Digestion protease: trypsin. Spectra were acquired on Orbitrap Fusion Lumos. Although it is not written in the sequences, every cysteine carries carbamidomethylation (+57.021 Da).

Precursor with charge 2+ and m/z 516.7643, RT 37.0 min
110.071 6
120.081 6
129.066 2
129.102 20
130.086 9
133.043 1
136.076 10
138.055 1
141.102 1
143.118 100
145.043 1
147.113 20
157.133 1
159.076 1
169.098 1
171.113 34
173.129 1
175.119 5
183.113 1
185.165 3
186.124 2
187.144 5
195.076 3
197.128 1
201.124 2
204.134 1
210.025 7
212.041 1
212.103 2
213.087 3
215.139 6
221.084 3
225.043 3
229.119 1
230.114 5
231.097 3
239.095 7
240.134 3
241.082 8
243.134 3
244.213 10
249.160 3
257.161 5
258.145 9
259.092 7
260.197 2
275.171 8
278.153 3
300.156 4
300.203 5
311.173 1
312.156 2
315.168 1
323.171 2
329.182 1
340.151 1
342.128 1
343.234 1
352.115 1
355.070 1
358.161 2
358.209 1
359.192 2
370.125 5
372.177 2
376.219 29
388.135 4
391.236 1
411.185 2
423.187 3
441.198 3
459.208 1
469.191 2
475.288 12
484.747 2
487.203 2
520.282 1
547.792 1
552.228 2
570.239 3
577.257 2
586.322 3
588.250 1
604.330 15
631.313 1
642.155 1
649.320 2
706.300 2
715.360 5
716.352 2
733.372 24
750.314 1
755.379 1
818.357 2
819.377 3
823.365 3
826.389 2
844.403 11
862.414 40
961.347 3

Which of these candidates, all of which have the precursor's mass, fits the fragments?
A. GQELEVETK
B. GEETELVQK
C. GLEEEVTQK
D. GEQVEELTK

C, GLEEEVTQK.

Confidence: 99%
Interpreted peaks: y(1) (147.113), y(2) (275.171), y(3) (376.219), y(4) (475.288), y(5) (604.330), y(6) (733.372), y(7) (862.414), b(2) (171.113), b(3) (300.156), y(1)-18 (129.102), y(1)-17 (130.086), y(2)-18 (257.161), y(2)-17 (258.145), y(3)-18 (358.209), y(3)-17 (359.192), y(5)-18 (586.322), y(6)-18 (715.360), y(6)-17 (716.352), y(7)-18 (844.403), b(4)-18 (411.185), a(2) (143.118), int(VT-28) (173.129), int(VT-18) (183.113), int(VT) (201.124), int(TQ-18) (212.103), int(LE-28) (215.139), int(EV) (229.119), int(TQ) (230.114), int(EE-28) (231.097), int(EE-18) (241.082), int(LE) (243.134), int(EE) (259.092), int(VTQ-18) (311.173), int(VTQ) (329.182), int(EEV-18) (340.151), int(EEV) (358.161), int(EEE-18) (370.125), int(LEE) (372.177), int(EEE) (388.135), int(EEVT) (459.208), int(EEEV) (487.203)